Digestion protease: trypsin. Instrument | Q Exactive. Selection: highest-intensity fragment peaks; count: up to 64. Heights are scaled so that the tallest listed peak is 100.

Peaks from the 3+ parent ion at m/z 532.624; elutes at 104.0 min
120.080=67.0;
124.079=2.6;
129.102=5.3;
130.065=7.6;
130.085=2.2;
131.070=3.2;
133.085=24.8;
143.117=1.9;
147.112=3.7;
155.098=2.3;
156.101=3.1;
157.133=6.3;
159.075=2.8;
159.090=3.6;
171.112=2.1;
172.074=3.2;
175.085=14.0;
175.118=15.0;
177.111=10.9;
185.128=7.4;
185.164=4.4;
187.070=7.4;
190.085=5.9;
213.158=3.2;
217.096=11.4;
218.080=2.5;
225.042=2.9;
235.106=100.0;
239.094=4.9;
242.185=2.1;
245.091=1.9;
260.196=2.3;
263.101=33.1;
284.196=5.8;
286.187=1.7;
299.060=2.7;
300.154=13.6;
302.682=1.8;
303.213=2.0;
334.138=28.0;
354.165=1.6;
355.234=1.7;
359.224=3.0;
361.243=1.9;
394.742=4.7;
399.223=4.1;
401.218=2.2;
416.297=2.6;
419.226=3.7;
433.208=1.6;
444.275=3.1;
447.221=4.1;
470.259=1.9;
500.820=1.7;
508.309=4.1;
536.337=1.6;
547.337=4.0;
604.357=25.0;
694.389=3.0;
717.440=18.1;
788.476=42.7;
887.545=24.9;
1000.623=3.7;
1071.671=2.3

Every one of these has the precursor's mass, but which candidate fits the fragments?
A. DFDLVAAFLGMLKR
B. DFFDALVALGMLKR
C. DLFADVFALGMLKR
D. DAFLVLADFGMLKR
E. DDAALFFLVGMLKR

Choice B (DFFDALVALGMLKR). Count of matched b and y ions: 9 for A, 17 for B, 11 for C, 9 for D and 6 for E.

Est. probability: 0.99
Labelled peaks:
175.118 y1+
303.213 y2+
416.297 y3+
547.337 y4+
604.357 y5+
302.682 y5++
717.440 y6+
359.224 y6++
788.476 y7+
394.742 y7++
887.545 y8+
444.275 y8++
1000.623 y9+
500.820 y9++
1071.671 y10+
536.337 y10++
263.101 b2+
286.187 y2-NH3+
245.091 b2-H2O+
235.106 a2+
143.117 VA-CO internal
157.133 AL-CO internal
159.075 DA-CO internal
171.112 VA internal
185.128 AL internal
185.164 LV-CO internal
187.070 DA internal
213.158 LV internal
242.185 LK internal
284.196 ALV internal
300.154 DAL internal
334.138 FDA internal
355.234 ALVA internal
399.223 DALV internal
447.221 FDAL internal
120.080 imm(F)